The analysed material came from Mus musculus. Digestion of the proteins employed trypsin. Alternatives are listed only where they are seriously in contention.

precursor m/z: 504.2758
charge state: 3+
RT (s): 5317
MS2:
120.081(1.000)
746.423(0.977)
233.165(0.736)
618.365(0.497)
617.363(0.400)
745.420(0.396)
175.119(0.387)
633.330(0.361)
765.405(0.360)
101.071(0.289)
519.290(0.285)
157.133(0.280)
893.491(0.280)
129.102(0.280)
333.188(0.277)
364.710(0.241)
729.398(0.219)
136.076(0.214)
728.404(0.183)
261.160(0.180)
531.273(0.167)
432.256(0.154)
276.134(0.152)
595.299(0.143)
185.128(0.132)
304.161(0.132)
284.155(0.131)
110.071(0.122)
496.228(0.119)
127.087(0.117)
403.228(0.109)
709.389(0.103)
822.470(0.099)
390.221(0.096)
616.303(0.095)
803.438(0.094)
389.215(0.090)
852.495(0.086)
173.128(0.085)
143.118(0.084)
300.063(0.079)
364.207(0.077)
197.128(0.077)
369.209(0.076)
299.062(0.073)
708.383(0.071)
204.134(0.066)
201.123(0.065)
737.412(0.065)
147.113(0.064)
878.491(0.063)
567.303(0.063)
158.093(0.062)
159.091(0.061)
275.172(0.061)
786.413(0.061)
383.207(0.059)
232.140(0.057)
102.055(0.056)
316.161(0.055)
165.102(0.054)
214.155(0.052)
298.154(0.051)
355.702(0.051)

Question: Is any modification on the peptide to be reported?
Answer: None to report.

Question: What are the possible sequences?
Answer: PGFHGVLGINSVTGR, 0.99

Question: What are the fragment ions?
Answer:
110.071  imm(H)
120.081  imm(F)
127.087  a2
158.093  y1-NH3
173.128  internal VT-CO
175.119  y1
201.123  internal VT
232.140  y2
298.154  b6^2
316.161  y3-NH3
333.188  y3
364.710  y7-H2O^2
383.207  b8^2
432.256  y4
496.228  b5
519.290  y5
567.303  a6
595.299  b6
616.303  y6-NH3
633.330  y6
708.383  b7
728.404  y7-H2O
729.398  y7-NH3
737.412  a8
746.423  y7
765.405  b8
786.413  y8-NH3
803.438  y8
878.491  b9

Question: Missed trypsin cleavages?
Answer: Missed cleavages: none.

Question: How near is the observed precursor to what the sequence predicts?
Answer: The error is +0.2 ppm relative to the theoretical m/z of 504.2757.